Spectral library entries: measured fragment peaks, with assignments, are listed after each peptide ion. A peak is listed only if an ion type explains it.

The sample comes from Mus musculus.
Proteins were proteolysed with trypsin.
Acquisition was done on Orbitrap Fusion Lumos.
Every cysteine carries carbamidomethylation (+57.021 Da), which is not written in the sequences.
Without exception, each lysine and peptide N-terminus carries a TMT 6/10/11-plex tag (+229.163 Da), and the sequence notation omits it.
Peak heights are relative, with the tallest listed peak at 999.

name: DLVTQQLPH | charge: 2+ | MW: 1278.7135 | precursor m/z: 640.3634
     peak_mz      rel_int        label
     101.071           72       imm(Q)
     110.071          134       imm(H)
     156.076          774           y1
     212.102           47 internal-TQ-H2O
     230.113          120  internal-TQ
     230.170          198   intact tag
     235.118          984       y2-H2O
     253.129          999           y2
     345.196          284           b1
     358.171           50 internal-TQQ
     366.212           33           y3
     430.285          106           a2
     458.280          591           b2
     529.354          146           a3
     539.337           30       b3-H2O
     557.349          990           b3
     630.402           29           a4
     658.397          443           b4
     758.460          137           a5
     768.444          226       b5-H2O
     786.455          642           b5
     886.518          213           a6
     897.486           47       b6-NH3
     914.513          892           b6
     999.602           73           a7
    1027.597          181           b7
END
Est. probability: 0.99

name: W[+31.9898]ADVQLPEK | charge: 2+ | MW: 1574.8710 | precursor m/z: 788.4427
     peak_mz      rel_int        label
     228.134           39  internal-VQ
     230.170          724   intact tag
     376.276          429           y1
     420.244          113           a1
     448.239          237           b1
     491.282           68           a2
     505.318           50           y2
     519.277           67           b2
     602.371          999           y3
     634.303          831           b3
     705.376           72           a4
     715.455          172           y4
     733.371          298           b4
     826.484           24       y5-NH3
     833.435          164           a5
     843.513           45           y5
     861.430          768           b5
     942.580          146           y6
     946.518           80           a6
     957.484           26       b6-NH3
     974.513          328           b6
    1057.606           43           y7
    1128.641           62           y8
    1200.603           29           b8
END
Est. probability: 0.90

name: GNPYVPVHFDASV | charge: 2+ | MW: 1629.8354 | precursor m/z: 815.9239
     peak_mz      rel_int        label
     110.071          372       imm(H)
     120.081           25       imm(F)
     159.076           16  internal-AS
     169.133           43 internal-VP-CO
     197.128           17  internal-VP
     205.118           20           y2
     230.170           73   intact tag
     233.128           15 internal-PY-CO
     237.134           23  internal-VH
     257.139           91 internal-HF-CO
     261.123           23  internal-PY
     263.102           63  internal-FD
     285.134          118  internal-HF
     287.191           48           b1
     334.139           18 internal-FDA
     334.187          105 internal-PVH
     360.191           14 internal-PYV
     373.239           73           a2
     400.161          138 internal-HFD
     401.234          363           b2
     471.198           41 internal-HFDA
     481.256           27       b3-NH3
     498.286          109           b3
     547.302           82        b8 2+
     596.282           96 internal-PVHFD
     620.836           16        b9 2+
     633.355          231           a4
     644.322           29       b4-NH3
     657.299           17       y6-H2O
     661.350          722           b4
     667.320           29 internal-PVHFDA
     675.308           75           y6
     678.350          139       b10 2+
     713.867           29       b11 2+
     732.423          306           a5
     743.391           22       b5-NH3
     760.418          999           b5
     857.471           71           b6
     871.429           27           y8
     928.543          109           a7
     939.510           15       b7-NH3
     956.538          471           b7
END
Est. probability: 0.99